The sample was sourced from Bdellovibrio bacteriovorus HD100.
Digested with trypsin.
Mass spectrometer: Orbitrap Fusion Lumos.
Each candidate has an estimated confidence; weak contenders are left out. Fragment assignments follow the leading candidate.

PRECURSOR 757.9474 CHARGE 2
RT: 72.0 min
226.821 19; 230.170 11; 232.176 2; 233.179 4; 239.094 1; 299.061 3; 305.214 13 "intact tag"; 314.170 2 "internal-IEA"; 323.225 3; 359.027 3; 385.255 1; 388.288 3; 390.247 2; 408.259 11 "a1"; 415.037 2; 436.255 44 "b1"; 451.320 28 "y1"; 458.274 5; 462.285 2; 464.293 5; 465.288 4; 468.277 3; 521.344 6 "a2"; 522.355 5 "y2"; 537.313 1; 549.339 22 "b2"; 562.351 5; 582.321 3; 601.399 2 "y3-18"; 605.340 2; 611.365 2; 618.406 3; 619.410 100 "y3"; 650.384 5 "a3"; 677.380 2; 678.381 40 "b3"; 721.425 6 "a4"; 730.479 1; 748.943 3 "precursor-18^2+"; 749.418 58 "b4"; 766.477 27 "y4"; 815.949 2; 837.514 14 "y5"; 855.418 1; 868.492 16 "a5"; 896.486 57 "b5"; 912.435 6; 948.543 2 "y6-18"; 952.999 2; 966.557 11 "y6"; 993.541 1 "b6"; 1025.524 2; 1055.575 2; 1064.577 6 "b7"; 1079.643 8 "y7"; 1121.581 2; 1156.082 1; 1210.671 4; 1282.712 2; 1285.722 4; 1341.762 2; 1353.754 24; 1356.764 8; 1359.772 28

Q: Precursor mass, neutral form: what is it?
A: Using (m/z − 1.00728) × 2, the mass is 1513.880 Da.

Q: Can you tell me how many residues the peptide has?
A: It has 8 residues.

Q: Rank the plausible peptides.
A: (+304.21)-MIEAFPAK(+304.21)
Estimated confidence: near certain
Runners-up: -

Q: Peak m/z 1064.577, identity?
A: Peak m/z 1064.577 -> b7: the first 7 residues (MIEAFPA), charge 1+.

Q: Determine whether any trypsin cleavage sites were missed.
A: No site was missed.